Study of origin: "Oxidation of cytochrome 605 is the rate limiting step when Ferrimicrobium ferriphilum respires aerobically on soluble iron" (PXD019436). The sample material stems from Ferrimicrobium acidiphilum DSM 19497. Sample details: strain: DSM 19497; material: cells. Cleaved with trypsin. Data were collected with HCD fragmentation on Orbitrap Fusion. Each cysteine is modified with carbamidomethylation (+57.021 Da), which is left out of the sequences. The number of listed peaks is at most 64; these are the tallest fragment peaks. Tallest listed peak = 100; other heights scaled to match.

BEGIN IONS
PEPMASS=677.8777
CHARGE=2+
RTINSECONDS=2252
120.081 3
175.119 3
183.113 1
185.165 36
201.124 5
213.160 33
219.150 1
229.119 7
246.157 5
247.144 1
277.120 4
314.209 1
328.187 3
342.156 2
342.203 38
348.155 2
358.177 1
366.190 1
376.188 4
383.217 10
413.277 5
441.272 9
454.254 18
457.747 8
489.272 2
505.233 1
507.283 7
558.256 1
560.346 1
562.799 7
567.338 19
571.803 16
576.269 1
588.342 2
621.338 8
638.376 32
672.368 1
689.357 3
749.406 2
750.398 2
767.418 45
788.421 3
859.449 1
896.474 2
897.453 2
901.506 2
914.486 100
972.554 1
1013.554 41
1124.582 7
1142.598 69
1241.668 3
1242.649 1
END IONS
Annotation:
175.12 y1
246.16 y2
383.22 y3
454.25 y4
567.34 y5
638.38 y6
767.42 y7
914.49 y8
457.75 y8 2+
1013.55 y9
507.28 y9 2+
1142.60 y10
571.80 y10 2+
1241.67 y11
621.34 y11 2+
213.16 b2
342.20 b3
441.27 b4
588.34 b5
788.42 b7
901.51 b8
366.19 y3-NH3
749.41 y7-H2O
750.40 y7-NH3
896.47 y8-H2O
897.45 y8-NH3
1124.58 y10-H2O
562.80 y10-H2O 2+
185.17 a2
314.21 a3
413.28 a4
560.35 a5
201.12 VE-CO internal
219.15 VF-CO internal
229.12 VE internal
247.14 VF internal
277.12 FE internal
328.19 VEV internal
348.16 FEA internal
358.18 EVF-H2O internal
376.19 EVF internal
505.23 EVFE internal
120.08 immonium F
Peptide: LVEVFEALAHAR
Certainty: high
Modified residues: none
Elemental formula: C62H99N17O17
Matched intensity: 97%
Backbone bonds with an ion: 11 of 11
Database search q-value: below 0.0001
Protein: Putative formate dehydrogenase (FEAC_13830, A0A0D8FUU6)